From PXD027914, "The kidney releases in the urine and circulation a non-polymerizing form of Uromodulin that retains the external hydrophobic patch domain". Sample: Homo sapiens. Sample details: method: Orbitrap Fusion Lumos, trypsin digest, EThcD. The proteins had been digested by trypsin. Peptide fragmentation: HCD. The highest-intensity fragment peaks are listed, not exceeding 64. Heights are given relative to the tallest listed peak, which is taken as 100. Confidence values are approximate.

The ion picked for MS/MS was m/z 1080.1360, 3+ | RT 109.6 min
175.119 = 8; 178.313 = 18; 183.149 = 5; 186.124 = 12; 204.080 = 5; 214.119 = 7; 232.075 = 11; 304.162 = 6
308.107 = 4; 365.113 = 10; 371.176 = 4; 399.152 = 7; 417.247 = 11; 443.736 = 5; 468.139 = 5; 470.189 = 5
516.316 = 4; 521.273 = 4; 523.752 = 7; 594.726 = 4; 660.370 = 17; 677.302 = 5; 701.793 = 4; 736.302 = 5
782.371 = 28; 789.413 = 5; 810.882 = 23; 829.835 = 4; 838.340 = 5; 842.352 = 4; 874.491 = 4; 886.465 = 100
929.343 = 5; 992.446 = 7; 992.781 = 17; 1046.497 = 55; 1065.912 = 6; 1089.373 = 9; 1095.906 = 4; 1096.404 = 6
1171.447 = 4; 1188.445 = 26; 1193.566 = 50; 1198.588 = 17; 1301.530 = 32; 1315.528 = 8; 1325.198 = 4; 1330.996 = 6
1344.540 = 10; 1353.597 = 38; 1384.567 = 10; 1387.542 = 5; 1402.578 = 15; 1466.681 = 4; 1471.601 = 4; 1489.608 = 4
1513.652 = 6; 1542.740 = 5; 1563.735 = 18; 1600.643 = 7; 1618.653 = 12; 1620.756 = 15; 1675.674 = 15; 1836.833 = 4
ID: NVSEC(cam)SHDC(cam)VLTSEGPLC(cam)FC(cam)PEGSVLER
Estimated confidence: 99%
PTMs: carbamidomethylation on C5, carbamidomethylation on C9, carbamidomethylation on C18 and carbamidomethylation on C20
Calculated monoisotopic mass: 3237.3835 Da
Precursor mass error: +0.8 ppm
Matched intensity: 78%
Bond coverage: 20 of 27
Organism: Homo sapiens
Precursor neutral mass: 3237.386 Da
Fragment matches: {"y1": 175.119, "a2": 186.124, "b2": 214.119, "y2": 304.162, "int. C(cam)F": 308.107, "int. PLC(cam)": 371.176, "b7-17(2+)": 399.152, "y3": 417.247, "y8(2+)": 443.736, "int. C(cam)FC(cam)": 468.139, "y4": 516.316, "y9(2+)": 523.752, "b10(2+)": 594.726, "y6": 660.370, "y11(2+)": 677.302, "b12(2+)": 701.793, "b13-18(2+)": 736.302, "y13(2+)": 782.371, "y7": 789.413, "y14(2+)": 810.882, "b15-17(2+)": 829.835, "b15(2+)": 838.340, "y8": 886.465, "b8": 929.343, "y9": 1046.497, "b9": 1089.373, "b10": 1188.445, "y10": 1193.566, "b11": 1301.530, "y11": 1353.597, "b12-18": 1384.567, "b12": 1402.578, "y12": 1466.681, "b13-18": 1471.601, "b13": 1489.608, "y13": 1563.735, "b14-18": 1600.643, "b14": 1618.653, "y14": 1620.756, "b15": 1675.674, "y16": 1836.833}